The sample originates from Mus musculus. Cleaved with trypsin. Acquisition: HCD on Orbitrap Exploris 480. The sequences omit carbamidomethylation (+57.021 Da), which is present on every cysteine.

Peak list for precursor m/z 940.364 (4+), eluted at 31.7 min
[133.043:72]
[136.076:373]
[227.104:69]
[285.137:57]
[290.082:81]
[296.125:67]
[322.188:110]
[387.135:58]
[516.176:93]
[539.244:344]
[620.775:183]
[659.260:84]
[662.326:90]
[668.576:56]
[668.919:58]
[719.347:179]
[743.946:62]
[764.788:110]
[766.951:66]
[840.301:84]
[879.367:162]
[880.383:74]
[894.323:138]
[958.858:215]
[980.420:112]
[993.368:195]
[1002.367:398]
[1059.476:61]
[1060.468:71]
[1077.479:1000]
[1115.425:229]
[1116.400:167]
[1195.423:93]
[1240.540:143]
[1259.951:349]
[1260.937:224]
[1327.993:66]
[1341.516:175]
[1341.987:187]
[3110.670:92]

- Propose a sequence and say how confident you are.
  1) HFVCDHDRDCADGSDESPECEYPTCGPNEFR (very high, 99%)

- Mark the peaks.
  322.188: y2, 662.326: y5, 719.347: y6, 879.367: y7, 980.420: y8, 1077.479: y9, 539.244: y9++, 1240.540: y10, 620.775: y10++, 285.137: b2, 659.260: b5, 764.788: b12++, 894.323: b15++, 958.858: b16++, 1002.367: b17++, 668.576: b17+++, 1115.425: b19++, 743.946: b19+++, 1195.423: b20++, 1259.951: b21++, 840.301: b21+++, 1059.476: y9-H2O, 993.368: b17-H2O++, 227.104: int PE, 290.082: int EC, 387.135: int PEC, 516.176: int PECE, 133.043: C(cam) immonium, 136.076: Y immonium

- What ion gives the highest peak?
  m/z 1077.479 is due to y9, that is, the last 9 residues (PTCGPNEFR), charge 1+.